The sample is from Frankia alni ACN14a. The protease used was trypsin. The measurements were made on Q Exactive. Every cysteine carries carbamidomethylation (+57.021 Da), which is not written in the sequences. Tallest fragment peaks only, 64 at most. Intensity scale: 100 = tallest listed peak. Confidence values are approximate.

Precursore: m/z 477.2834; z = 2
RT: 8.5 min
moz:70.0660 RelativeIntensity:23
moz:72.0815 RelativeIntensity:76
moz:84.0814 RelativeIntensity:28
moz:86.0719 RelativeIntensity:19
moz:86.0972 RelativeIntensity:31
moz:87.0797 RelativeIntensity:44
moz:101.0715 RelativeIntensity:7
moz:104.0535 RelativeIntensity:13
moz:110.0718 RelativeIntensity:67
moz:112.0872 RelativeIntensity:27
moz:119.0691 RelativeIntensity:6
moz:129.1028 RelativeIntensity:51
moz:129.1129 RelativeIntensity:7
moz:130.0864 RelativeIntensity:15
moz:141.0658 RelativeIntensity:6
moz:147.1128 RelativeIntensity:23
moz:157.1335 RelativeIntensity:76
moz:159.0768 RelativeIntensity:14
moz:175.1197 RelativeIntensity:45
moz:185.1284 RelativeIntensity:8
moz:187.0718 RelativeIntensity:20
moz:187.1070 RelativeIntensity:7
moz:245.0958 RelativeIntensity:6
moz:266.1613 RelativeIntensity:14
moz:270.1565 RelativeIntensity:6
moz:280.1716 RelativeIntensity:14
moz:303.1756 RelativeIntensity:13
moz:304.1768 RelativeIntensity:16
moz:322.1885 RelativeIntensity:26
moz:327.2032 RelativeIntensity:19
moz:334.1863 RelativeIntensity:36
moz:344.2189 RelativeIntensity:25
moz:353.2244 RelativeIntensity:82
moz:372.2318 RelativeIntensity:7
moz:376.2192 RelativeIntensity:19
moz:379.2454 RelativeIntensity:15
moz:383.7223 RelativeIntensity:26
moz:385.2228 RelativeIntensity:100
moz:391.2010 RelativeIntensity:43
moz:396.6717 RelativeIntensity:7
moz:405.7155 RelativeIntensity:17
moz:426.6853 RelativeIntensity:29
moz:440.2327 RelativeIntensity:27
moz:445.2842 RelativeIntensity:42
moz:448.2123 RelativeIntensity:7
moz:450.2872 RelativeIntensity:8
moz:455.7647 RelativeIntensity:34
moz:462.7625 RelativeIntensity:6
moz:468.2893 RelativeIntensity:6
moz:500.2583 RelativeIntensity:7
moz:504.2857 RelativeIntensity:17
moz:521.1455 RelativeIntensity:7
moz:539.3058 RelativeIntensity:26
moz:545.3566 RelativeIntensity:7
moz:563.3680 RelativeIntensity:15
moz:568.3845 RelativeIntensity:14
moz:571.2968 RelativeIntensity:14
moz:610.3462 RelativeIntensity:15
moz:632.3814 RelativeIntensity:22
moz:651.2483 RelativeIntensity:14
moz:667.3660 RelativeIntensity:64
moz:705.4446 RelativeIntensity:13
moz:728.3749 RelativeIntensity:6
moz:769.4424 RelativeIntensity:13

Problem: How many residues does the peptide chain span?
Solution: It contains 8 residues.

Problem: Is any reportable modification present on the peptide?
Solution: Yes, this peptide has oxidation on M7.

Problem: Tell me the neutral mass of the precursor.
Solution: A neutral mass of 952.552 Da follows from (m/z − 1.00728) × 2.

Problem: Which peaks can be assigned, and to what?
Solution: {"385.2228": "y6^2", "353.2244": "y6-64^2", "157.1335": "a2", "110.0718": "imm H", "129.1028": "y1-18", "391.2010": "y3", "445.2842": "prec-64^2", "86.0972": "imm L/I", "84.0814": "imm K-17", "322.1885": "b3", "70.0660": "imm P", "147.1128": "y1", "632.3814": "y5", "327.2032": "y3-64", "504.2857": "y4", "304.1768": "b3-18", "130.0864": "y1-17", "379.2454": "internal-IHK", "563.3680": "b5", "568.3845": "y5-64", "104.0535": "imm M", "769.4424": "y6", "705.4446": "y6-64", "185.1284": "b2", "450.2872": "b4", "545.3566": "b5-18"}

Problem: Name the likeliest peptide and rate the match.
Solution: AIHKLPM[+15.9949]K [confident]

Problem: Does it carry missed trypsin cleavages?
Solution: 1, C-terminal to K4.

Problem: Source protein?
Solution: Large ribosomal subunit protein uL16 (rplP, Q0RRR4), residues 121 to 128.

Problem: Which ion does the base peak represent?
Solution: m/z 385.2228: y6^2, the last 6 residues (HKLPMK), charge 2+.